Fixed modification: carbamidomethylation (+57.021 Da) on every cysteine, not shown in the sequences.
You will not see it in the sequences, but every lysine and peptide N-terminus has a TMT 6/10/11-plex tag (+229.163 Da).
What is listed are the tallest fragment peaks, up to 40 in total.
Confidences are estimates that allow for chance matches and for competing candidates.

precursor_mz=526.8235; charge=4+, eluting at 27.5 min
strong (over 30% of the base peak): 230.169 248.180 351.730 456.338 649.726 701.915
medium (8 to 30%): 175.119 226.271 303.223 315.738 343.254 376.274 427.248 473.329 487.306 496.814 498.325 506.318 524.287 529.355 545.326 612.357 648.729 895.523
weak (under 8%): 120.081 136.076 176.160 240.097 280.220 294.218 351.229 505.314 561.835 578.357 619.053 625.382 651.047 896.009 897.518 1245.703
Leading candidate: KDTEDINKPK
Confidence: 0.99
Lower-ranked matches: none close
Modifications: only the fixed ones
Calculated mass: 2103.2711 Da
Explained intensity: 42%
Backbone bonds with an ion: 5 of 9
Source protein: Nucleolar complex protein 3 homolog (NOC3L, Q8WTT2)
Protein's organism: Homo sapiens
Observed mass: 2103.265 Da
Peak assignments: {"b2^2": 351.730, "cleaved tag": 230.169, "y8^2": 701.915, "y1": 376.274, "y2": 473.329, "y5^2": 529.355, "b5^2": 524.287, "y6-NH3^2": 578.357, "b1^2": 294.218}

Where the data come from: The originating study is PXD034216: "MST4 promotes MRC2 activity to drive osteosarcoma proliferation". Sample source (organism): Homo sapiens. The digestion used trypsin. The peptide ions were fragmented by HCD; the mass spectrometer was Orbitrap Fusion.